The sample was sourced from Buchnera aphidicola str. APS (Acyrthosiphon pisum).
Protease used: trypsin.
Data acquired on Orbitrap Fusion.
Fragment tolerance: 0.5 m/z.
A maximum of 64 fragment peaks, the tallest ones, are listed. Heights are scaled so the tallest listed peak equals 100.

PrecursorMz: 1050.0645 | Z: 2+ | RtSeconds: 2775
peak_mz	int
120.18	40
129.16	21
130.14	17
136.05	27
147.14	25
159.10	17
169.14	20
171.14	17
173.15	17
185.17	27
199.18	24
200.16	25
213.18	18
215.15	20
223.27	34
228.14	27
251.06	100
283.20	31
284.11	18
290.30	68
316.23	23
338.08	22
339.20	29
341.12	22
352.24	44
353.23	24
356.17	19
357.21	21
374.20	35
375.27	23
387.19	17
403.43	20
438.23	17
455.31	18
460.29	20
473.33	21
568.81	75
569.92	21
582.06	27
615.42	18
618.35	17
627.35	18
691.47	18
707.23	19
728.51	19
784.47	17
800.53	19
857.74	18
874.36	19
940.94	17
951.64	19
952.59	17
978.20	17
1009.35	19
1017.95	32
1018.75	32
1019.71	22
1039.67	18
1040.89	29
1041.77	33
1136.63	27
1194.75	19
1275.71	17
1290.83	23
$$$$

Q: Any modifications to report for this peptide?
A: Yes. Mods: oxidation on M14.

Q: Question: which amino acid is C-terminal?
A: Lysine, symbol K.

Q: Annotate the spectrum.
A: {"251.06": "b2+", "352.24": "b3+", "120.18": "imm F", "374.20": "y3+", "223.27": "a2+", "1018.75": "y9+", "1040.89": "prec-H2O++", "147.14": "y1+", "1290.83": "b11-NH3+", "1019.71": "y9+ iso1", "129.16": "y1-H2O+", "473.33": "y4+", "357.21": "y3-NH3+", "1194.75": "b10+", "356.17": "y3-H2O+", "707.23": "b6-H2O+", "691.47": "y6+", "455.31": "y4-H2O+", "1275.71": "y11+"}

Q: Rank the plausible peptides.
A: HLTPFEVQELITAM(ox)VNIK 99%